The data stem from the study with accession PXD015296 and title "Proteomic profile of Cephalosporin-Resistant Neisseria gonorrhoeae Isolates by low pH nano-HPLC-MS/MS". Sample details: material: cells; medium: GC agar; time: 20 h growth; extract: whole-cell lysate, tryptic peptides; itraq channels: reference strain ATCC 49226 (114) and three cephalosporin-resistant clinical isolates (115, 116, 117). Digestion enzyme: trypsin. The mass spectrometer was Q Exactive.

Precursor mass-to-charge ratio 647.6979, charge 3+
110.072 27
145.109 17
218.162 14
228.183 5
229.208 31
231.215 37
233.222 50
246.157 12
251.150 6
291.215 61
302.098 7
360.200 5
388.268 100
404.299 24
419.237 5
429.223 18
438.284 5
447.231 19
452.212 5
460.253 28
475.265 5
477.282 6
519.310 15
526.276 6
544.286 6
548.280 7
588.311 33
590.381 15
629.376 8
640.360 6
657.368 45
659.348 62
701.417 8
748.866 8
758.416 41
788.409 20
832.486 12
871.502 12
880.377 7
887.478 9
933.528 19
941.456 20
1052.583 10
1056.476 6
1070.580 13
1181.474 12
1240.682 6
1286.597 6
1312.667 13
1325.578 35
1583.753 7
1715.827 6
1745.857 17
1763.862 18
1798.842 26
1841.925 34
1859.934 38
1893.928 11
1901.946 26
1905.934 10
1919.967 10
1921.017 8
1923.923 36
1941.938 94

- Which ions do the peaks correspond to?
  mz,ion
291.215,y1+ +K[+144.1021]
404.299,y2+ +L
590.381,y3+ +W
832.486,y5+ +NQ
933.528,y6+ +T
1070.580,y7+ +H
246.157,b1+ +[+144.1021]-T
460.253,b3+ +VD
588.311,b4+ +Q
659.348,b5+ +A
758.416,b6+ +V
871.502,b7+ +L
701.417,y4-NH3+
1052.583,y7-H2O+
218.162,a1+
110.072,imm. H
145.109,tag ion

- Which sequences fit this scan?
  [+144.1021]-TVDQAVLHTNQWLK[+144.1021]
Match probability: 99%